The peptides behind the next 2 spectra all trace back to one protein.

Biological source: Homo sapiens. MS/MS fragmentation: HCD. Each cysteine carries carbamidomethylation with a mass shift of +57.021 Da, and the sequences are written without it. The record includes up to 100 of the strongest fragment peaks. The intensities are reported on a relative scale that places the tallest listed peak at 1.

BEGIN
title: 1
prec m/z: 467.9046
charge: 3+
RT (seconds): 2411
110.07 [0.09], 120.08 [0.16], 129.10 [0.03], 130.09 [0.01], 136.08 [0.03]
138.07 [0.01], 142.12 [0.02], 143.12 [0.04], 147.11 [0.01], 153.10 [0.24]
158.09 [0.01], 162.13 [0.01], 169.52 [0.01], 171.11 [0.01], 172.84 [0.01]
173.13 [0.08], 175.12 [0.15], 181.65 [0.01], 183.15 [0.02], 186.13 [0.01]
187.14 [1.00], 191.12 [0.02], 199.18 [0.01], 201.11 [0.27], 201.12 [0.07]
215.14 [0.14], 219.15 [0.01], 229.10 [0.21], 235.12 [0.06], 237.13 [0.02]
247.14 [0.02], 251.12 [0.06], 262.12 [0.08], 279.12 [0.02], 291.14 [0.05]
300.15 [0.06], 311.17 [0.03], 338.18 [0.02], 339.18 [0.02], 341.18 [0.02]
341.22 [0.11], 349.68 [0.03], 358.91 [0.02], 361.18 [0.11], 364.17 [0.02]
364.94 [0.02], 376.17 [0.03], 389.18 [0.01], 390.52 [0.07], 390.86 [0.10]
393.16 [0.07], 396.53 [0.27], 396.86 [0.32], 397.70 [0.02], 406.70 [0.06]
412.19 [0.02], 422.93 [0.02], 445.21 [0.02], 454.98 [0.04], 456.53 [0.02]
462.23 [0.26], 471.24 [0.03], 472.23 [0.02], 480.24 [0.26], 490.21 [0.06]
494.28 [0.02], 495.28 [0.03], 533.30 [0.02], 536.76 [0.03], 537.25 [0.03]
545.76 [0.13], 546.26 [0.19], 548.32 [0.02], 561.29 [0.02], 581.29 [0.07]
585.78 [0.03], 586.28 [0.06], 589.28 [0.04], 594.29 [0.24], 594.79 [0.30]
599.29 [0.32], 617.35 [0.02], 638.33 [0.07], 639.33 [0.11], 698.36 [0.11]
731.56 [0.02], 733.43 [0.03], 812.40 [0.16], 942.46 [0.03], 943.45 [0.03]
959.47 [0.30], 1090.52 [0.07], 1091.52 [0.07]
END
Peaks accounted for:
- 175.12: y1 +R
- 361.18: y3 +GE
- 462.23: y4 +T
- 599.29: y5 +H
- 300.15: y5^2+
- 698.36: y6 +V
- 349.68: y6^2+
- 812.40: y7 +N
- 406.70: y7^2+
- 959.47: y8 +F
- 480.24: y8^2+
- 1090.52: y9 +M
- 545.76: y9^2+
- 364.17: y9^3+
- 594.29: y10^2+ +P
- 396.53: y10^3+
- 215.14: b2 +TL
- 158.09: y1-NH3
- 445.21: y4-NH3
- 291.14: y5-H2O^2+
- 397.70: y7-H2O^2+
- 471.24: y8-H2O^2+
- 536.76: y9-H2O^2+
- 537.25: y9-NH3^2+
- 585.78: y10-NH3^2+
- 187.14: a2
- 201.11: internal PM-CO
- 229.10: internal PM
- 237.13: internal VH
- 251.12: internal MF-CO
- 262.12: internal FN
- 279.12: internal MF
- 376.17: internal PMF
- 393.16: internal MFN
- 490.21: internal PMFN
- 589.28: internal PMFNV
- 110.07: imm. H
- 120.08: imm. F
- 396.86: y10^3+ M+1
- 594.79: y10^2+ M+1
- 1091.52: y9 M+1
Candidates: {"TLPMFNVHTGER": "very high, 99%"}

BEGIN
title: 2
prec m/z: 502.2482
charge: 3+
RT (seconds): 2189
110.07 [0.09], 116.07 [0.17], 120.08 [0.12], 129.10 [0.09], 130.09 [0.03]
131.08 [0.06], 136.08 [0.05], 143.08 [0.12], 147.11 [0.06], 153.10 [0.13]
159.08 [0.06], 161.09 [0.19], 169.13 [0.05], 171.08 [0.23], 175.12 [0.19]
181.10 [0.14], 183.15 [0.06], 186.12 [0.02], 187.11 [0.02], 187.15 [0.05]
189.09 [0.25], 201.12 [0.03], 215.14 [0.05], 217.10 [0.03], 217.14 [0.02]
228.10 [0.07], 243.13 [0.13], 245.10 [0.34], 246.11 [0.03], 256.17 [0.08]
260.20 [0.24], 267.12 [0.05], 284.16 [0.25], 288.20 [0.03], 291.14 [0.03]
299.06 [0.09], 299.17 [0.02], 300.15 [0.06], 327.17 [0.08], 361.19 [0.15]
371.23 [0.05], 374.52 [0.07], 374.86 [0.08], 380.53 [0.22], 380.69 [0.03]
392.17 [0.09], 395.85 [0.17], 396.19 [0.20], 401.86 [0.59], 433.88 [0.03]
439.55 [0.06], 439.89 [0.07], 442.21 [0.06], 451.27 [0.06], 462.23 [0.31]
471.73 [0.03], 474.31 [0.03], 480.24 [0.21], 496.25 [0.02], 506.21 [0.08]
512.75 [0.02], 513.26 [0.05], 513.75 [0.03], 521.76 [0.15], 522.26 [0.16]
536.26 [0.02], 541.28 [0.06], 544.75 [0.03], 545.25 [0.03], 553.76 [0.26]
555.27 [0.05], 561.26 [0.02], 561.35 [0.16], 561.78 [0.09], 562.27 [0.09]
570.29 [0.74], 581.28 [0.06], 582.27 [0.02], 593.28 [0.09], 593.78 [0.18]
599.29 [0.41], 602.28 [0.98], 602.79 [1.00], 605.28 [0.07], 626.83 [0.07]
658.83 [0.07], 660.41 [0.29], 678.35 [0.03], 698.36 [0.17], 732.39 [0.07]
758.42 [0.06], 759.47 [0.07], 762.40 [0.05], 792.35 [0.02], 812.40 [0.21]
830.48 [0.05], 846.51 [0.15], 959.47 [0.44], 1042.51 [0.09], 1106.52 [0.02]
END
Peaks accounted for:
- 175.12: y1 +R
- 361.19: y3 +GE
- 181.10: y3^2+
- 462.23: y4 +T
- 599.29: y5 +H
- 300.15: y5^2+
- 698.36: y6 +V
- 812.40: y7 +N
- 959.47: y8 +F
- 480.24: y8^2+
- 553.76: y9^2+ +M(ox)
- 602.28: y10^2+ +P
- 401.86: y10^3+
- 658.83: y11^2+ +L
- 439.55: y11^3+
- 189.09: b2 +ST
- 522.26: b9^2+
- 581.28: y5-H2O
- 291.14: y5-H2O^2+
- 1042.51: y9-CH4SO
- 521.76: y9-CH4SO^2+
- 544.75: y9-H2O^2+
- 545.25: y9-NH3^2+
- 570.29: y10-CH4SO^2+
- 593.28: y10-H2O^2+
- 626.83: y11-CH4SO^2+
- 171.08: b2-H2O
- 284.16: b3-H2O
- 161.09: a2
- 496.25: precursor-H2O^3+
- 131.08: internal TG-CO
- 159.08: internal TG
- 187.15: internal TL-CO
- 215.14: internal TL
- 217.10: internal PM(ox)-CO
- 245.10: internal PM(ox)
- 392.17: internal PM(ox)F
- 506.21: internal PM(ox)FN
- 605.28: internal PM(ox)FNV
- 110.07: imm. H
- 120.08: imm. F
- 439.89: y11^3+ M+1
- 602.79: y10^2+ M+1
Candidates: {"STLPM(ox)FNVHTGER": "very high, 99%"}

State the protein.
Alpha-sarcoglycan (SGCA, Q16586).

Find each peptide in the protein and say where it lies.
STLPMFNVHTGER (358-370), TLPMFNVHTGER (359-370).

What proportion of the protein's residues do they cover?
3% coverage, from 13 of 387 residues.